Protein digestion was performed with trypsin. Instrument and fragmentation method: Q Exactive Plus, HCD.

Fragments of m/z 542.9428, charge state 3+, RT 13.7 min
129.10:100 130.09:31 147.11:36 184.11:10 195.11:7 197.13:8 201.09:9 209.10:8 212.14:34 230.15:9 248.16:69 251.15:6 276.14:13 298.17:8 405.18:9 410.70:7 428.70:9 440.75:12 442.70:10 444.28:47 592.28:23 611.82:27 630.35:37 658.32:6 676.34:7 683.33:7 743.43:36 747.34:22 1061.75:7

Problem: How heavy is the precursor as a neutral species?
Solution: 1625.807 Da [(m/z − 1.00728) × 3].

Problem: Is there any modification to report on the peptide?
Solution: Yes. Modification entry: oxidation on M1.

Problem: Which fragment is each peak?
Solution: y1-H2O 129.10, y1-NH3 130.09, y1 147.11, internal PV 197.13, internal EA 201.09, internal AH 209.10, b2-CH4SO 212.14, y2-H2O 230.15, y2 248.16, internal HL 251.15, b2 276.14, internal PVT 298.17, b3 405.18, y8 2+ 440.75, b8 2+ 442.70, y4 444.28, b11 2+ 592.28, y12 2+ 611.82, y6 630.35, y13 2+ 676.34, b7-CH4SO 683.33, y7 743.43, b7 747.34

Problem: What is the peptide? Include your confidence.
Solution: M[+15.9949]KEAAEAHLGEPVTK
Certainty: almost certain, 99%

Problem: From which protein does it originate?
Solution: Chaperone protein DnaK (dnaK, P20442), residues 123 to 137.

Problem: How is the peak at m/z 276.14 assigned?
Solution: Assignment for m/z 276.14: b2, i.e. the first 2 residues (MK), charge 1+.